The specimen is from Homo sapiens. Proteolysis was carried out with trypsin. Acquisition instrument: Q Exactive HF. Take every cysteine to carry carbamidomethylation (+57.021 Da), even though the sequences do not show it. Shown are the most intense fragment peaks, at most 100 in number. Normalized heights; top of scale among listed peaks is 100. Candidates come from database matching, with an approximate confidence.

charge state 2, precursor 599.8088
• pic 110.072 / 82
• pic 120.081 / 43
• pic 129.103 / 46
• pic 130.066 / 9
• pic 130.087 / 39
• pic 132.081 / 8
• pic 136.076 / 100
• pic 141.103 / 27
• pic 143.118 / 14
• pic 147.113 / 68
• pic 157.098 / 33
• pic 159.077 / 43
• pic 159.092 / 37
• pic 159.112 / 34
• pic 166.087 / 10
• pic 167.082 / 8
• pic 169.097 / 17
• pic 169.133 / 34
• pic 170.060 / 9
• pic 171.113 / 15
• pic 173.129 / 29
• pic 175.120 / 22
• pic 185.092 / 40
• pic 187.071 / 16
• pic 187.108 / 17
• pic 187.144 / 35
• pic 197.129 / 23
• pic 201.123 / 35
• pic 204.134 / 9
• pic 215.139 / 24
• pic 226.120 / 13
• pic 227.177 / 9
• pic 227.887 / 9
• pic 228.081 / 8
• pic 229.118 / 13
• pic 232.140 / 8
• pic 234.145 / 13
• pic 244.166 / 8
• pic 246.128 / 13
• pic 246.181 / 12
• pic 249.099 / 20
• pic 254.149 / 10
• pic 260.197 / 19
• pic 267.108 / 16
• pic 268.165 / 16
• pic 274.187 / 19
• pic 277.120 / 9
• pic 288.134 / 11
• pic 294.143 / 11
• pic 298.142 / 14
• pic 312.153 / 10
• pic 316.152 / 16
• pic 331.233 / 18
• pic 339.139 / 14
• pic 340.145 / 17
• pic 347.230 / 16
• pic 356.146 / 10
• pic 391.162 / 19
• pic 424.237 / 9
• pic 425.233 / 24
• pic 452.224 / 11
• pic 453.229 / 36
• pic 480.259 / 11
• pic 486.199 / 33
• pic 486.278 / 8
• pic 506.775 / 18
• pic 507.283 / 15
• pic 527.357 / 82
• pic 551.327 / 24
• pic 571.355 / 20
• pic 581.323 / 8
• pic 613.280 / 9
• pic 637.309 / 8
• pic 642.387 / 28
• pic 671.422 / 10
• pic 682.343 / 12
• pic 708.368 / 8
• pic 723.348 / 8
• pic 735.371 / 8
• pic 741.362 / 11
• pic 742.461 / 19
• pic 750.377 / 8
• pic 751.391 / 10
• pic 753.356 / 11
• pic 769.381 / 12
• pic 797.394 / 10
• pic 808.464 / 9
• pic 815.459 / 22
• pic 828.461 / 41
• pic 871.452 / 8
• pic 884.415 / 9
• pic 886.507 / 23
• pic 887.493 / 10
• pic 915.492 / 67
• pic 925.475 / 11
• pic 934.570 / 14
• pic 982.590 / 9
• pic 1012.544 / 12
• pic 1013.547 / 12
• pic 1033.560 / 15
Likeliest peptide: DAPSWDPVALK, probability 99%
Modifications: none
Chemical formula: C55H83N13O17
Explained intensity: 30%
Cleavages seen: 8 of 10
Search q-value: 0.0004
Protein: Laminin subunit alpha-4 (LAMA4, Q16363)
Location: 1435-1445
Residues the ladder does not order: D1-A2, P7-V8
Peak labels: 129.10: y1-H2O, 130.09: y1-NH3, 147.11: y1, 159.08: a2, 159.09: Imm-W, 187.07: b2, 260.20: y2, 268.17: internal-PVA, 312.15: internal-DPV, 331.23: y3, 486.20: internal-PSWD, 506.78: y9^2, 527.36: y5, 642.39: y6, 828.46: y7, 915.49: y8, 1012.54: y9, 1013.55: y9 iso1